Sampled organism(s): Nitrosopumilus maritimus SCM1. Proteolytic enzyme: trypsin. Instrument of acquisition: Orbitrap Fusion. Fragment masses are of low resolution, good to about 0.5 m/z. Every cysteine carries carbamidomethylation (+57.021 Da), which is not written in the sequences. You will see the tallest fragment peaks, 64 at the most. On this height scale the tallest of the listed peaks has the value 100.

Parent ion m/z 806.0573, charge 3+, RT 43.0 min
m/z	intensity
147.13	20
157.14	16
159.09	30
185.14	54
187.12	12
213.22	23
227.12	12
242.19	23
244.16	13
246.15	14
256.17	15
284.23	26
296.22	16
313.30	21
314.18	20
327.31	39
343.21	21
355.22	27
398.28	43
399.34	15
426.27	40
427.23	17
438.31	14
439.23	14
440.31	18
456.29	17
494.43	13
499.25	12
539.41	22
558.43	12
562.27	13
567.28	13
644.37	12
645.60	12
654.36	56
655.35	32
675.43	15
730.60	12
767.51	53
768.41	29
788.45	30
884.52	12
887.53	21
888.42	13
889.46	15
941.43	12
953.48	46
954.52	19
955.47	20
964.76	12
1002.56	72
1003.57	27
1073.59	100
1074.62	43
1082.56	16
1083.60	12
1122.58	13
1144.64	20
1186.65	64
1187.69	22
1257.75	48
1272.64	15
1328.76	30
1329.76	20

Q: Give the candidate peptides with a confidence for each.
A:
#1 VLTMIQDGTFNNEWISEYQK: 99%

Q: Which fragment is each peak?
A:
147.13 → y1
438.31 → y3
567.28 → y4
284.23 → y4²⁺
654.36 → y5
767.51 → y6
953.48 → y7
1082.56 → y8
213.22 → b2
558.43 → b5
296.22 → b3-H2O
941.43 → b9-H2O
185.14 → a2
159.09 → imm(W)
655.35 → y5 isotope
768.41 → y6 isotope
954.52 → y7 isotope
1083.60 → y8 isotope